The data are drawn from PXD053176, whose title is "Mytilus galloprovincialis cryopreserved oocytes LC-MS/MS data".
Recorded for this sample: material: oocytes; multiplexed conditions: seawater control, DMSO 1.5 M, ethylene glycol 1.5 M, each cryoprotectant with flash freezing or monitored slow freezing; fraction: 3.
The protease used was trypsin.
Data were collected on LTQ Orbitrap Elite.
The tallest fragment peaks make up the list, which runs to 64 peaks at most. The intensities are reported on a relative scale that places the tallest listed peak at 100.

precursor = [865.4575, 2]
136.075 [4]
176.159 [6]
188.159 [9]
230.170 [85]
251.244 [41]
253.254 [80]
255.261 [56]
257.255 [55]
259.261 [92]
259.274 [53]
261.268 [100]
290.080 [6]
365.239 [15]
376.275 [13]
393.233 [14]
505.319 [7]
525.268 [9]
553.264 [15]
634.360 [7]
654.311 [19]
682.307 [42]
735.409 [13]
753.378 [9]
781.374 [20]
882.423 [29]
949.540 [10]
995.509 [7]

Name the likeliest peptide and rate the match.
[+229.1629]-YC[+57.0215]EVTLTEEK[+229.1629]
Probability correct: 99%
Lower-ranked matches: none close

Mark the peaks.
ion	m/z
imm. Y	136.08
intact tag	230.17
a1	365.24
y1	376.28
b1	393.23
y2	505.32
a2	525.27
b2	553.26
y3	634.36
a3	654.31
b3	682.31
y4	735.41
a4	753.38
b4	781.37
b5	882.42
y6	949.54
b6	995.51

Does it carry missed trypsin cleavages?
No missed sites.

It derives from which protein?
Transmembrane 9 superfamily member (MGAL_10B011698, A0A8B6C4Y0), residues 100 to 109.

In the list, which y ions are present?
y1, y2, y3, y4 and y6.